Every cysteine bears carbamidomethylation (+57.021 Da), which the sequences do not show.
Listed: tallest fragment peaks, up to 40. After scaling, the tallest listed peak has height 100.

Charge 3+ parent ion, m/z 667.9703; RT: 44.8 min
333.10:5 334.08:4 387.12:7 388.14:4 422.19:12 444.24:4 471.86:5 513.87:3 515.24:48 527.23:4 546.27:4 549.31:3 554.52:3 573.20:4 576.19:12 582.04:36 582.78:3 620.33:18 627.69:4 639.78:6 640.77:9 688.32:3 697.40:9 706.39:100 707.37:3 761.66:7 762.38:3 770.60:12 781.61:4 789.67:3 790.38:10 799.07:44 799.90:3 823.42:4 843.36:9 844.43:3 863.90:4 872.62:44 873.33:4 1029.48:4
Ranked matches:
1. EQFGQ(deam)DGPISVHCSAGVGR, medium
2. EQFGQDGPISVHCSAGVGR picked at isotope +1, very low
3. EQ(deam)FGQDGPISVHCSAGVGR, very low
Peaks accounted for for the first candidate:
| m/z | ion |
|---|---|
| 706.39 | y7 or y14 2+ |
| 515.24 | y10 2+ |
| 799.07 | b15-H2O 2+ or y16 2+ |
| 872.62 | y17 2+ |
| 620.33 | y12 2+ |
| 422.19 | y8 2+ |
| 770.60 | y15 2+ |
| 790.38 | y16-H2O 2+ |
| 843.36 | y8 |
| 640.77 | b12-NH3 2+ or y13-NH3 2+ |
| 697.40 | y14-H2O 2+ |
| 387.12 | b3-H2O |
| 471.86 | y9 2+ |
| 546.27 | y6 |
| 573.20 | b5-H2O |
| 444.24 | b4-H2O |
| 1029.48 | y10 |
| 844.43 | y8 isotope |

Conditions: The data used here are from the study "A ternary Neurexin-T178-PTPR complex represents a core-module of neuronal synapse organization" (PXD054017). The study's record names Mus musculus and Rattus norvegicus. The sample: material: brain membrane fraction; treatment: affinity purification with anti-PTPRS; method: Orbitrap Elite, CID top10. For digestion, trypsin was used. The peptide ions were fragmented by CID. Expect fragment mass errors of up to 0.5 m/z.